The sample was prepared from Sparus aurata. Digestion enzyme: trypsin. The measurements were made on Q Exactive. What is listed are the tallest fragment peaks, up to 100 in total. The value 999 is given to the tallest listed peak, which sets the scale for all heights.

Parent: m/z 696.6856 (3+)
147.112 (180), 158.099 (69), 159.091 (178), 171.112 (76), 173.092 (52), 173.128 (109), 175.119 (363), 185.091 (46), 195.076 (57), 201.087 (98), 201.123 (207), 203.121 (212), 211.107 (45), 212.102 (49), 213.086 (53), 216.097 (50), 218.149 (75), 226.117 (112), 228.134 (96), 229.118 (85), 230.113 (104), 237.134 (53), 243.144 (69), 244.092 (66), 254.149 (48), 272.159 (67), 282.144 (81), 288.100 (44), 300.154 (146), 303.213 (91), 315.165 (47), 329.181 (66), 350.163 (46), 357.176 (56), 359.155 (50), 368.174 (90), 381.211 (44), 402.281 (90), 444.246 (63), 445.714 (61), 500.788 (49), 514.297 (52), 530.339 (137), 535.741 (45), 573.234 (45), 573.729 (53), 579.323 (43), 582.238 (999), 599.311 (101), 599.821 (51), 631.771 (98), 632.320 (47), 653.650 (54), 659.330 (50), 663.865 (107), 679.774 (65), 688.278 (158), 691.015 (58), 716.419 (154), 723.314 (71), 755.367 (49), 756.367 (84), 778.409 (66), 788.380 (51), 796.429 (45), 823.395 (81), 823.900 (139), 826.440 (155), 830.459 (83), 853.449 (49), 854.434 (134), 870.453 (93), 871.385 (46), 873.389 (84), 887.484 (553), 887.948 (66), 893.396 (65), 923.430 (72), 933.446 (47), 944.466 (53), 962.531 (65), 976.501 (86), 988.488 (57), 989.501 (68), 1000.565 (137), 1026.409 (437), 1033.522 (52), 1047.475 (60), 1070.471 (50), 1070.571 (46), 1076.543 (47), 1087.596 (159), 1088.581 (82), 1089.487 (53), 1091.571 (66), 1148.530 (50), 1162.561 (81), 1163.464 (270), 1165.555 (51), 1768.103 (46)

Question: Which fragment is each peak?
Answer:
| m/z | ion |
|---|---|
| 175.119 | y1 +R |
| 303.213 | y2 +K |
| 402.281 | y3 +V |
| 530.339 | y4 +Q |
| 716.419 | y5 +W |
| 830.459 | y6 +N |
| 887.484 | y7 +G |
| 444.246 | y7(2+) |
| 1000.565 | y8 +L |
| 500.788 | y8(2+) |
| 1087.596 | y9 +S |
| 823.395 | y14(2+) |
| 944.466 | y16(2+) +NK |
| 201.123 | b2 +LS |
| 315.165 | b3 +N |
| 514.297 | b5 +KA |
| 873.389 | b8 +DED |
| 870.453 | y7-NH3 |
| 1070.571 | y9-NH3 |
| 599.821 | y10-NH3(2+) |
| 1070.471 | b10-H2O |
| 535.741 | b10-H2O(2+) |
| 173.128 | a2 |
| 691.015 | p-NH3(3+) |
| 329.181 | int. QSL |
| 159.091 | imm. W |
| 823.900 | y14(2+) 13C |

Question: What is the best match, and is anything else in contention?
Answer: LSNKADEDQSLGNWQVKR (99%)
Looks chimeric with: VQELSISTSDDAK, 2+, precursor 696.85. Ions: y1 147.112, y2 218.149, b2 228.134, b3 357.176, y7 723.314, y9 923.430, y11 1165.555